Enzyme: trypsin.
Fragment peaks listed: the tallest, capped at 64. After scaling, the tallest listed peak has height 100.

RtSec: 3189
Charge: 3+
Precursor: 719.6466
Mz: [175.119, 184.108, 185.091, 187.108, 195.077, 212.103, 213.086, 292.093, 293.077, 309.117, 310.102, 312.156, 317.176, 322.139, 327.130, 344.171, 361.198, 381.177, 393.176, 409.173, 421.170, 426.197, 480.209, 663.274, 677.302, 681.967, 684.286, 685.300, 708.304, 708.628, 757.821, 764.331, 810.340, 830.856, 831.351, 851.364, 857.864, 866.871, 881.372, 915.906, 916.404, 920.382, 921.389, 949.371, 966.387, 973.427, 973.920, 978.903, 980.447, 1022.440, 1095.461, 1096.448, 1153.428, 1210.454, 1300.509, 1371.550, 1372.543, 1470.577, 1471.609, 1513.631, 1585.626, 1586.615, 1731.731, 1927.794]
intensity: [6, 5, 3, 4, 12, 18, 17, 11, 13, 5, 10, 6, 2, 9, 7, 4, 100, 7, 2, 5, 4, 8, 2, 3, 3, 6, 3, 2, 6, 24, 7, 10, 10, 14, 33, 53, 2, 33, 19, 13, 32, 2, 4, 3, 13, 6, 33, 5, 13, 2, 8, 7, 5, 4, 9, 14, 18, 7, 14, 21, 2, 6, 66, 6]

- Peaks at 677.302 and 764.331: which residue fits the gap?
  The step is 87.029; serine (S) has residue mass 87.032 and matches it.

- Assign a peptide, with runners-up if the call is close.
  NPDVAFFRDEN[Deamidated]SSSNDWR (prob. 0.99)

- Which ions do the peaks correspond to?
  175.119: y1 +R
361.198: y2 +W
677.302: y5 +SND
764.331: y6 +S
851.364: y7 +S
966.387: y8 +N[Deamidated]
1210.454: y10 +DE
1513.631: y12 +FR
830.856: y13^2+ +F
1731.731: y14 +A
915.906: y15^2+ +V
973.427: y16^2+ +D
212.103: b2 +NP
327.130: b3 +D
426.197: b4 +V
344.171: y2-NH3
949.371: y8-NH3
857.864: y14-NH3^2+
195.077: b2-NH3
309.117: b3-H2O
310.102: b3-NH3
409.173: b4-NH3
480.209: b5-NH3
184.108: a2
185.091: int(PD-CO)
213.086: int(PD)
312.156: int(PDV)